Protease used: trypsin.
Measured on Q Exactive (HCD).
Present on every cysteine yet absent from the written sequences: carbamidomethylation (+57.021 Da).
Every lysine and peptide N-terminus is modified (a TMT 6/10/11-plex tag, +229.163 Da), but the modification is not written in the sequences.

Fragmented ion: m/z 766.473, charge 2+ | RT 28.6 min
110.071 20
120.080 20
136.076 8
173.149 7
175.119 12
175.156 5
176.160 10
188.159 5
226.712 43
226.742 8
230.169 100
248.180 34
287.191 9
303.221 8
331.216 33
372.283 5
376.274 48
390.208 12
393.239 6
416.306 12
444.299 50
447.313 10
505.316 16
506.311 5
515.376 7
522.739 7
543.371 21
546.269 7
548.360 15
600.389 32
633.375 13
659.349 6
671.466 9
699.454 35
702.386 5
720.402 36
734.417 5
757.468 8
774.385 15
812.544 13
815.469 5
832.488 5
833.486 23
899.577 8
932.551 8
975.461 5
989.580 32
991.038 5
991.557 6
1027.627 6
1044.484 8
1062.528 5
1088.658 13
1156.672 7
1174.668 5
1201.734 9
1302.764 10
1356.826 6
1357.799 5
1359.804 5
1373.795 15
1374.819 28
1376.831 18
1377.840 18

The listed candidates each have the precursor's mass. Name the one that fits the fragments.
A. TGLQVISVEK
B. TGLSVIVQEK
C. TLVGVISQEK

C, TLVGVISQEK.

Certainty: secure
Fragment annotation: {"230.169": "tag ion", "303.221": "a1", "331.216": "b1", "376.274": "y1", "416.306": "a2", "444.299": "b2", "505.316": "y2", "506.311": "y2 isotope", "515.376": "a3", "543.371": "b3", "600.389": "b4", "633.375": "y3", "671.466": "a5", "699.454": "b5", "702.386": "y4-H2O", "720.402": "y4", "757.468": "p-H2O++", "812.544": "b6", "815.469": "y5-H2O", "833.486": "y5", "899.577": "b7", "932.551": "y6", "989.580": "y7", "1027.627": "b8", "1088.658": "y8", "1156.672": "b9", "1201.734": "y9"}